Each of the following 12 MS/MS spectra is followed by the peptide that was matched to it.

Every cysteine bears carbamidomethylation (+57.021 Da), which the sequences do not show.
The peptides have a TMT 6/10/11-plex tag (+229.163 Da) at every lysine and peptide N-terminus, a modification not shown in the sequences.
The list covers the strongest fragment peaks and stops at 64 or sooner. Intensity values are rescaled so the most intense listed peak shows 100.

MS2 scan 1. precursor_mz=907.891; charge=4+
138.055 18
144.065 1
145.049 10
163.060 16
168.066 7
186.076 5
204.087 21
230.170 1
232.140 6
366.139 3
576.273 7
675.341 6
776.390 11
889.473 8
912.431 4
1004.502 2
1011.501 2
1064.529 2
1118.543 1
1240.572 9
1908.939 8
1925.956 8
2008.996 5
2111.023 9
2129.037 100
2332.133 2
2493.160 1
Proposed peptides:
1. N(HexNAc2Hex8)MSFVNDLTVTQDGR, 0.90
Molecular formula: C142[13C]4H239N24[15N]O78S
Cleavages seen: 7 of 14
Organism: Homo sapiens
Order not shown by the fragments: N1-V5, T11-D13, G14-R15
Fragment assignments: 138.055 [oxonium HexNAc fragment], 144.065 [oxonium HexNAc fragment], 168.066 [oxonium HexNAc-2H2O], 186.076 [oxonium HexNAc-H2O], 204.087 [oxonium HexNAc], 230.170 [cleaved tag], 232.140 [y2], 366.139 [oxonium HexHexNAc], 576.273 [y5], 675.341 [y6], 776.390 [y7], 889.473 [y8], 1004.502 [y9], 1118.543 [y10], 1925.956 [Y0], 2129.037 [Y1], 2332.133 [Y2]

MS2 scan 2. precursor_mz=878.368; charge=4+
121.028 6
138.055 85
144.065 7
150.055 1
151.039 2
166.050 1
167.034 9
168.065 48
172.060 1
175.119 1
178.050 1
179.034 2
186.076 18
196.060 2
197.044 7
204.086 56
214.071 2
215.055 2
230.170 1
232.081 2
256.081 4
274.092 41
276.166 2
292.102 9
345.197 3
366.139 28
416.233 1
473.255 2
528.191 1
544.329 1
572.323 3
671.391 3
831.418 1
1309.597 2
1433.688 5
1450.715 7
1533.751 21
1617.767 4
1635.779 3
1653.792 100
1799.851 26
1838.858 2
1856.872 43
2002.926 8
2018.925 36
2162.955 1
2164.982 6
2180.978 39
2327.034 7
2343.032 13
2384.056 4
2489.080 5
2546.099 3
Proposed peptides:
1. DAGVVCTN(HexNAc4Hex5Fuc1NeuAc1)ETR, 0.90
Molecular formula: C134[13C]4H229N22[15N]O79S
Cleavages seen: 8 of 10
Organism: Homo sapiens
Order not shown by the fragments: T7-E9
Fragment assignments: 138.055 [oxonium HexNAc fragment], 144.065 [oxonium HexNAc fragment], 168.065 [oxonium HexNAc-2H2O], 175.119 [y1], 186.076 [oxonium HexNAc-H2O], 204.086 [oxonium HexNAc], 230.170 [cleaved tag], 274.092 [oxonium NeuAc-H2O], 276.166 [y2], 292.102 [oxonium NeuAc], 345.197 [b1], 366.139 [oxonium HexHexNAc], 416.233 [b2], 473.255 [b3], 528.191 [oxonium Hex2HexNAc], 544.329 [a4], 572.323 [b4], 671.391 [b5], 831.418 [b6], 1450.715 [Y0], 1653.792 [Y1], 1799.851 [Y1+Fuc], 1856.872 [Y2], 2002.926 [Y2+Fuc], 2018.925 [Y3], 2180.978 [Y4], 2343.032 [Y5]

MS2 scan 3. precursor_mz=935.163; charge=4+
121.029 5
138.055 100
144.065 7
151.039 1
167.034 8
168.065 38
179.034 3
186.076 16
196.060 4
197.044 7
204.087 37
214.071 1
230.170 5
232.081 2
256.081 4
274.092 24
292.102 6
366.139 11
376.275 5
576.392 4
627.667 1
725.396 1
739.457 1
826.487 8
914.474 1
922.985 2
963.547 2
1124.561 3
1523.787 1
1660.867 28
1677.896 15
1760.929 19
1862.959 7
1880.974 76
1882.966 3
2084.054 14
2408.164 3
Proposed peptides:
1. ENQNHSYSLK plus an N-glycan near 2060 Da; its composition is open, 0.90
Fragment assignments: 138.055 [oxonium HexNAc fragment], 144.065 [oxonium HexNAc fragment], 168.065 [oxonium HexNAc-2H2O], 186.076 [oxonium HexNAc-H2O], 204.087 [oxonium HexNAc], 230.170 [cleaved tag], 274.092 [oxonium NeuAc-H2O], 292.102 [oxonium NeuAc], 366.139 [oxonium HexHexNAc], 376.275 [y1], 576.392 [y3], 627.667 [Y1³⁺], 739.457 [y4], 826.487 [y5], 963.547 [y6], 1677.896 [Y0], 1880.974 [Y1], 2084.054 [Y2], 2408.164 [Y4]

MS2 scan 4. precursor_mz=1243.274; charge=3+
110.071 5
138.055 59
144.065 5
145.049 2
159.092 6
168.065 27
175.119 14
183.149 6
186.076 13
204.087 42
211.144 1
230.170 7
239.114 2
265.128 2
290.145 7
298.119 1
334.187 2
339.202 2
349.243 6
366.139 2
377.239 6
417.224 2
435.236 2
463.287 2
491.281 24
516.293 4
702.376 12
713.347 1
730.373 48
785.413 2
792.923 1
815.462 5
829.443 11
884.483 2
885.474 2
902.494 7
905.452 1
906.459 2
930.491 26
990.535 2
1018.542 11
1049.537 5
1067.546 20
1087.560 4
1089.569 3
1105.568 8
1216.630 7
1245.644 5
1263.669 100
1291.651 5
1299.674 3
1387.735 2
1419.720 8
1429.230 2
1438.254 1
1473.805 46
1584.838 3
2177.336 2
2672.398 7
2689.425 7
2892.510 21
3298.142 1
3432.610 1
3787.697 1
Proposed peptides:
1. FNPNISWQPIPVHTVPITEDR with an N-glycan of about 1038 Da, composition not settled, 0.90
Fragment assignments: 110.071 [imm(H)], 138.055 [oxonium HexNAc fragment], 144.065 [oxonium HexNAc fragment], 159.092 [imm(W)], 168.065 [oxonium HexNAc-2H2O], 175.119 [y1], 183.149 [internal PI-CO], 186.076 [oxonium HexNAc-H2O], 204.087 [oxonium HexNAc], 211.144 [internal PI], 230.170 [cleaved tag], 239.114 [internal HT], 290.145 [y2], 334.187 [internal PVH], 339.202 [internal QPI], 349.243 [a1], 366.139 [oxonium HexHexNAc], 377.239 [b1], 435.236 [internal PVHT], 463.287 [a2], 491.281 [b2], 702.376 [b4], 713.347 [y6-NH3], 730.373 [y6], 792.923 [y14-NH3²⁺], 815.462 [b5], 829.443 [y7], 884.483 [b6-H2O], 885.474 [b6-NH3], 902.494 [b6], 930.491 [y8], 1049.537 [y9-H2O], 1067.546 [y9], 1216.630 [b8], 1263.669 [y11], 1473.805 [y13], 1584.838 [y14-NH3], 2689.425 [Y0], 2892.510 [Y1]

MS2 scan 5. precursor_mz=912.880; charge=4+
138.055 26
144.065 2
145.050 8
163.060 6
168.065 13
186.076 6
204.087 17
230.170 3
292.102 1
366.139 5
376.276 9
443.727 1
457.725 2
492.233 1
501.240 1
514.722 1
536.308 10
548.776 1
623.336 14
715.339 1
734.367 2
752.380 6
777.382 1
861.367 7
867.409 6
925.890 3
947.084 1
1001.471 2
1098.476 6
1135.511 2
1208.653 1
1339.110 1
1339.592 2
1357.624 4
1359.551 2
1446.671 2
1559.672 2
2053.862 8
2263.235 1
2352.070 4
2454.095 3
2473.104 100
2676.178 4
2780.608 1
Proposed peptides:
1. N(HexNAc2Hex6)ETHSICTACDESCK, 0.90
Molecular formula: C136[13C]8H236N26[15N]2O74S3
Cleavages seen: 8 of 14
Organism: Homo sapiens
Order not shown by the fragments: N1-H4, S5-I6, C7-T8, A9-C10
Fragment assignments: 138.055 [oxonium HexNAc fragment], 144.065 [oxonium HexNAc fragment], 168.065 [oxonium HexNAc-2H2O], 186.076 [oxonium HexNAc-H2O], 204.087 [oxonium HexNAc], 230.170 [cleaved tag], 366.139 [oxonium HexHexNAc], 376.276 [y1], 536.308 [y2], 623.336 [y3], 734.367 [y4-H2O], 752.380 [y4], 867.409 [y5], 1098.476 [y7], 1135.511 [Y0²⁺], 1359.551 [y9], 1559.672 [y11], 2473.104 [Y1], 2676.178 [Y2]

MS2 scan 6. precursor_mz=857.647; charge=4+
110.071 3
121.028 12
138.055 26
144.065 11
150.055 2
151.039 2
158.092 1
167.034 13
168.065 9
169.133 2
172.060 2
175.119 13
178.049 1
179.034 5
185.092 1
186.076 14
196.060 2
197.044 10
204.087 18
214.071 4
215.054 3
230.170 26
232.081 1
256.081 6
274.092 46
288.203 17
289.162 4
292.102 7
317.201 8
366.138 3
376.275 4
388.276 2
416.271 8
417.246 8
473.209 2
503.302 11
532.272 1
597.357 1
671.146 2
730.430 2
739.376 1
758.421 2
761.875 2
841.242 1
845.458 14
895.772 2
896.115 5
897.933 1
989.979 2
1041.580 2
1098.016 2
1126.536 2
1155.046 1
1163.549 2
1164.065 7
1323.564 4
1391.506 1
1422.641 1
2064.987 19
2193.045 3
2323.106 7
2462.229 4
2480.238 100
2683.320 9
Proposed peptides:
1. SVSPSASPVVCYQSNRDELR, carrying O-linked sugar of composition HexNAc1Hex1NeuAc2 (+947.323 Da) at an undetermined site, 0.90
Fragment assignments: 138.055 [oxonium HexNAc fragment], 144.065 [oxonium HexNAc fragment], 158.092 [y1-NH3], 168.065 [oxonium HexNAc-2H2O], 175.119 [y1], 185.092 [internal SP], 186.076 [oxonium HexNAc-H2O], 204.087 [oxonium HexNAc], 230.170 [cleaved tag], 274.092 [oxonium NeuAc-H2O], 288.203 [y2], 292.102 [oxonium NeuAc], 317.201 [b1], 366.138 [oxonium HexHexNAc], 388.276 [a2], 416.271 [b2], 417.246 [y3], 473.209 [internal SNRD], 503.302 [b3], 532.272 [y4], 730.430 [a6], 758.421 [b6], 845.458 [b7], 1041.580 [b9], 1163.549 [y9-NH3], 1323.564 [y10-NH3], 1422.641 [y11-NH3], 2064.987 [y18], 2193.045 [b18], 2480.238 [Y0], 2683.320 [Y1]

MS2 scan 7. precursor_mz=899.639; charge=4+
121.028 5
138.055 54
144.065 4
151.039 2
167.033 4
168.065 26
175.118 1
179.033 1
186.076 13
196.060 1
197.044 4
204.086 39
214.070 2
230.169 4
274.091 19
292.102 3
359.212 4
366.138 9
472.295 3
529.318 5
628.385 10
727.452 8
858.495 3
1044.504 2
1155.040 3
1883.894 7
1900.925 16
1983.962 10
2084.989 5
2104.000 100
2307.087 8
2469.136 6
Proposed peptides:
1. ELGVVMYNCSCLAR carrying about 1695 Da of N-glycan of unsettled composition, 0.90
Fragment assignments: 138.055 [oxonium HexNAc fragment], 144.065 [oxonium HexNAc fragment], 168.065 [oxonium HexNAc-2H2O], 175.118 [y1], 186.076 [oxonium HexNAc-H2O], 204.086 [oxonium HexNAc], 230.169 [cleaved tag], 274.091 [oxonium NeuAc-H2O], 292.102 [oxonium NeuAc], 359.212 [b1], 366.138 [oxonium HexHexNAc], 472.295 [b2], 529.318 [b3], 628.385 [b4], 727.452 [b5], 858.495 [b6], 1900.925 [Y0], 2104.000 [Y1], 2307.087 [Y2], 2469.136 [Y3]

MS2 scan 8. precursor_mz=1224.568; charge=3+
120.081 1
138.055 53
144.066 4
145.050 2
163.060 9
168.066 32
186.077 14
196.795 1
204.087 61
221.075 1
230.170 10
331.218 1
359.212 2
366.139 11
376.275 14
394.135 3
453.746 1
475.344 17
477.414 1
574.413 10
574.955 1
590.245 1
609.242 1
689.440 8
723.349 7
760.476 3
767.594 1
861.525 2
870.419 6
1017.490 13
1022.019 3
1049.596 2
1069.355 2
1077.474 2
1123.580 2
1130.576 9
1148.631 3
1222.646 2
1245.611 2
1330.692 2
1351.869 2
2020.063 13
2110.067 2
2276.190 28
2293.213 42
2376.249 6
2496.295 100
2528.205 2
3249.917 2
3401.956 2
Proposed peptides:
1. EGSGYFFLN(HexNAc2Hex6)TSTADVVK, 0.90
Molecular formula: C151[13C]8H249N23[15N]2O72
Cleavages seen: 12 of 16
Organism: Homo sapiens
Order not shown by the fragments: G2-Y5, T10-S11
Fragment assignments: 120.081 [imm(F)], 138.055 [oxonium HexNAc fragment], 144.066 [oxonium HexNAc fragment], 168.066 [oxonium HexNAc-2H2O], 186.077 [oxonium HexNAc-H2O], 204.087 [oxonium HexNAc], 230.170 [cleaved tag], 331.218 [a1], 359.212 [b1], 366.139 [oxonium HexHexNAc], 376.275 [y1], 475.344 [y2], 574.413 [y3], 689.440 [y4], 723.349 [b5], 760.476 [y5], 861.525 [y6], 870.419 [b6], 1017.490 [b7], 1049.596 [y8], 1130.576 [b8], 2293.213 [Y0], 2496.295 [Y1]

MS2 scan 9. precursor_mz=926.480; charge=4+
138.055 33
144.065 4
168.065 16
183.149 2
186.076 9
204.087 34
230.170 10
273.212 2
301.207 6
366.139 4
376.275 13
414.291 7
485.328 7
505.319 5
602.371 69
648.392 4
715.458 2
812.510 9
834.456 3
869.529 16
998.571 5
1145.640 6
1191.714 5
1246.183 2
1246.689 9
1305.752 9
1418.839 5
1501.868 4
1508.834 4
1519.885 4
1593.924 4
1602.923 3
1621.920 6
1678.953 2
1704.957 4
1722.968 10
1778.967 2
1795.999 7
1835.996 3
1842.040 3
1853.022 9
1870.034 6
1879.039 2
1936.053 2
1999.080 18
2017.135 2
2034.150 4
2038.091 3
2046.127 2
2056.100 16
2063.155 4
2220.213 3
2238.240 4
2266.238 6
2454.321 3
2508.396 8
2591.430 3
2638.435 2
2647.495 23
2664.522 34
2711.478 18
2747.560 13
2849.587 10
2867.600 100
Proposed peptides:
1. ALAYGEKNLTFEGPLPEK with an N-glycan of about 1038 Da, composition not settled, 0.90
Fragment assignments: 138.055 [oxonium HexNAc fragment], 144.065 [oxonium HexNAc fragment], 168.065 [oxonium HexNAc-2H2O], 186.076 [oxonium HexNAc-H2O], 204.087 [oxonium HexNAc], 230.170 [cleaved tag], 273.212 [a1], 301.207 [b1], 366.139 [oxonium HexHexNAc], 376.275 [y1], 414.291 [b2], 485.328 [b3], 505.319 [y2], 602.371 [y3], 648.392 [b4], 715.458 [y4], 812.510 [y5], 834.456 [b6], 869.529 [y6], 998.571 [y7], 1145.640 [y8], 1191.714 [b7], 1246.689 [y9], 1305.752 [b8], 1418.839 [b9], 1501.868 [b10-H2O], 1519.885 [b10], 1778.967 [b12-NH3], 1795.999 [b12], 1835.996 [b13-NH3], 1853.022 [b13], 2017.135 [y14], 2046.127 [b15-NH3], 2063.155 [b15], 2664.522 [Y0], 2867.600 [Y1]

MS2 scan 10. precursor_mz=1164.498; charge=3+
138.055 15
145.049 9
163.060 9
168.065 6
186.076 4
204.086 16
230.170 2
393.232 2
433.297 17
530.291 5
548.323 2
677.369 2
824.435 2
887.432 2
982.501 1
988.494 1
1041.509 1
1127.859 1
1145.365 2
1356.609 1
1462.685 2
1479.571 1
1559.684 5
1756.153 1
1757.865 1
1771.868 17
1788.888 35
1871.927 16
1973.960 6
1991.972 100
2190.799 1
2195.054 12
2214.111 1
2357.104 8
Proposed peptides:
1. YHYN(HexNAc2Hex8)GTFEDGK, 0.90
Molecular formula: C140[13C]8H225N19[15N]2O74
Cleavages seen: 7 of 10
Organism: Homo sapiens
Order not shown by the fragments: Y3-N4, G5-T6, G10-K11
Fragment assignments: 138.055 [oxonium HexNAc fragment], 168.065 [oxonium HexNAc-2H2O], 186.076 [oxonium HexNAc-H2O], 204.086 [oxonium HexNAc], 230.170 [cleaved tag], 393.232 [b1], 433.297 [y2], 530.291 [b2], 548.323 [y3], 677.369 [y4], 824.435 [y5], 982.501 [y7], 1356.609 [b9], 1788.888 [Y0], 1991.972 [Y1], 2195.054 [Y2], 2357.104 [Y3]

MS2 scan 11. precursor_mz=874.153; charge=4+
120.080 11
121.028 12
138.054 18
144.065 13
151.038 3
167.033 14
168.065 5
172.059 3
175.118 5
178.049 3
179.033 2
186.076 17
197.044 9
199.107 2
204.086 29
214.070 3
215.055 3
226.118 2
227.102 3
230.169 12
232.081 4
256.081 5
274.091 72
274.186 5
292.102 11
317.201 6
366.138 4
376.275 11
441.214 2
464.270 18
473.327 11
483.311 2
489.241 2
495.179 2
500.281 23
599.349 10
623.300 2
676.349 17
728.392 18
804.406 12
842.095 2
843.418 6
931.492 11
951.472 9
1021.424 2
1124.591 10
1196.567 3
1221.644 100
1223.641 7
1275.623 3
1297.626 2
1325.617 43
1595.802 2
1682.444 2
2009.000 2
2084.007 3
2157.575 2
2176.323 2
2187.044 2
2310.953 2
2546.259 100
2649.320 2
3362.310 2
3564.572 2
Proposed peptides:
1. SFPDQFSTGEPPALDEVPEVR + O-linked sugar of composition HexNAc1Hex1NeuAc2 (+947.323 Da) (site open), 0.90
Fragment assignments: 120.080 [imm(F)], 138.054 [oxonium HexNAc fragment], 144.065 [oxonium HexNAc fragment], 168.065 [oxonium HexNAc-2H2O], 175.118 [y1], 186.076 [oxonium HexNAc-H2O], 199.107 [internal EP-CO], 204.086 [oxonium HexNAc], 227.102 [internal EP], 230.169 [cleaved tag], 274.091 [oxonium NeuAc-H2O], 274.186 [y2], 292.102 [oxonium NeuAc], 317.201 [b1], 366.138 [oxonium HexHexNAc], 464.270 [b2], 500.281 [y4], 599.349 [y5], 623.300 [internal PPALDE], 676.349 [b4], 728.392 [y6], 804.406 [b5], 843.418 [y7], 951.472 [b6], 1124.591 [y10], 1196.567 [b9], 1221.644 [y11], 1297.626 [a10], 1325.617 [b10], 2546.259 [Y0]

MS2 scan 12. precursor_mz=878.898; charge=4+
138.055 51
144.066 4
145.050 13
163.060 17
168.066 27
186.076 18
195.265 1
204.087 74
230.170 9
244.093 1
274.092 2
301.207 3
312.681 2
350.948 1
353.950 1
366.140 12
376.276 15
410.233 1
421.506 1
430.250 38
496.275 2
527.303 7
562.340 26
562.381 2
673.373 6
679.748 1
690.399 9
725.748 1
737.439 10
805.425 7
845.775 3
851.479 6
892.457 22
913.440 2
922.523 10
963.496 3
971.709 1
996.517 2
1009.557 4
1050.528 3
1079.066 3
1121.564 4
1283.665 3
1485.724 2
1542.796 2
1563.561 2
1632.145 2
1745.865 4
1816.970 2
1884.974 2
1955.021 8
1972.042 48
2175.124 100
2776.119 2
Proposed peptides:
1. AEPPLN(HexNAc2Hex7)ASASDQGEK, 0.90
Molecular formula: C136[13C]8H236N22[15N]2O75
Cleavages seen: 12 of 14
Organism: Homo sapiens
Order not shown by the fragments: P4-L5, G13-E14
Fragment assignments: 138.055 [oxonium HexNAc fragment], 144.066 [oxonium HexNAc fragment], 168.066 [oxonium HexNAc-2H2O], 186.076 [oxonium HexNAc-H2O], 204.087 [oxonium HexNAc], 230.170 [cleaved tag], 244.093 [internal DQ], 301.207 [b1], 366.140 [oxonium HexHexNAc], 376.276 [y1], 430.250 [b2], 527.303 [b3], 562.340 [y3], 673.373 [y4-NH3], 690.399 [y4], 737.439 [b5], 805.425 [y5], 851.479 [b6], 892.457 [y6], 922.523 [b7], 963.496 [y7], 1009.557 [b8], 1050.528 [y8], 1121.564 [y9], 1542.796 [y13], 1972.042 [Y0], 2175.124 [Y1]

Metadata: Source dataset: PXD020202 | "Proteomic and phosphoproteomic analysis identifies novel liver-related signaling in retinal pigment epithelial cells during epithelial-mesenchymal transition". The sample was prepared from Homo sapiens. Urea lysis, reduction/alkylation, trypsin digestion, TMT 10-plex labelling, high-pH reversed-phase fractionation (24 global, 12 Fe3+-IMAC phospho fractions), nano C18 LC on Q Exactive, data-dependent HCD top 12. enzyme=trypsin. The measurements were made on Q Exactive. Fragment peaks have been charge-reduced to 1+ wherever their charge could be determined.